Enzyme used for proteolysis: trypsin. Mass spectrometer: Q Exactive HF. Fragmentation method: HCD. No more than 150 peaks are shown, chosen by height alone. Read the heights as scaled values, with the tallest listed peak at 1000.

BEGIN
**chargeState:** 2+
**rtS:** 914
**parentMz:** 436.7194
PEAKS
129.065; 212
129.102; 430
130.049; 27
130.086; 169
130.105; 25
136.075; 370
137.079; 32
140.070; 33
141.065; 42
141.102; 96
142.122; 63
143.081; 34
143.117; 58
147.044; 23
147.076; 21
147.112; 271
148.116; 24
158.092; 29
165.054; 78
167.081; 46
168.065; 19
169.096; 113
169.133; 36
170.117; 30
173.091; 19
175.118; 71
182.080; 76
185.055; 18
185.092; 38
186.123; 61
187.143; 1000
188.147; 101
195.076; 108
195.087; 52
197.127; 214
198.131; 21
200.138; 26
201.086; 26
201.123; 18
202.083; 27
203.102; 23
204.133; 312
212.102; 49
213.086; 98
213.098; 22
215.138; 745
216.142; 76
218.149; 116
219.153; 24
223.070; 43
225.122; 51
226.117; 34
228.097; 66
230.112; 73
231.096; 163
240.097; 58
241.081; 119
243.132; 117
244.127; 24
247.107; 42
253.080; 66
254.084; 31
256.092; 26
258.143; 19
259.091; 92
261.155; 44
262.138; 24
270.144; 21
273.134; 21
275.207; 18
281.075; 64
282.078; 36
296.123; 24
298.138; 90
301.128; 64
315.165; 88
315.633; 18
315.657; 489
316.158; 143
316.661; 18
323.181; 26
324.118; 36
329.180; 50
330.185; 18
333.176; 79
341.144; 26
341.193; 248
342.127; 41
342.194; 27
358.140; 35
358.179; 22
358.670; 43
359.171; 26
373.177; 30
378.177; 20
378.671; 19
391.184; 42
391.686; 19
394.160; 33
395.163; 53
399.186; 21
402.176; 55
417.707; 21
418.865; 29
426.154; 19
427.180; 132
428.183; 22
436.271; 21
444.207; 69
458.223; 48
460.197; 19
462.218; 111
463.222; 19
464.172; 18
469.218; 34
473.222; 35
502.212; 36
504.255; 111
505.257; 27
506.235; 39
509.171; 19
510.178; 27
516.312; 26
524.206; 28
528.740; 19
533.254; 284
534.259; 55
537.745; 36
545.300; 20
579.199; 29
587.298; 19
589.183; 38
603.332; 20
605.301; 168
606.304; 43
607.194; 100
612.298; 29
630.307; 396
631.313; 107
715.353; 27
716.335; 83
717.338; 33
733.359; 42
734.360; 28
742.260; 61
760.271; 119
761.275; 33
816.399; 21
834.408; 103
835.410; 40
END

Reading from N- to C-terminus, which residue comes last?
K, that is, lysine.

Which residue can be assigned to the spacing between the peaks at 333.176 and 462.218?
Observed difference: 129.042. Matching residue: glutamate (E). Residue mass: 129.043.

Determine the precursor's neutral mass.
In daltons, 871.424, from (m/z − 1.00728) × 2.

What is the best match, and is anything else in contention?
  ELPAEEGK: near certain

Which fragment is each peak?
- y1-H2O, 129.102
- y1-NH3, 130.086
- y1-H2O M+1, 130.105
- y1, 147.112
- y1 M+1, 148.116
- y2-H2O, 186.123
- y2, 204.133
- a2, 215.138
- a2 M+1, 216.142
- b2-H2O, 225.122
- b2, 243.132
- internal-PAE, 298.138
- y3-H2O, 315.165
- y6 2+, 315.657
- y6 2+ M+1, 316.158
- y6 2+ M+2, 316.661
- y3, 333.176
- internal-PAEE, 427.180
- internal-PAEE M+1, 428.183
- y4-H2O, 444.207
- y4, 462.218
- y4 M+1, 463.222
- y5, 533.254
- y5 M+1, 534.259
- y6-H2O, 612.298
- y6, 630.307
- y6 M+1, 631.313

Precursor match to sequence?
That is an error of -5.1 ppm, since the calculated m/z is 436.7216.

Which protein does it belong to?
Sarcoplasmic/endoplasmic reticulum calcium ATPase 1 (Atp2a1, Q8R429), residues 40 to 47 (not unique: other genes encoding it, 1).

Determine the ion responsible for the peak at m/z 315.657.
m/z 315.657 is assigned as y6 2+, that is, the last 6 residues (PAEEGK), charge 2+.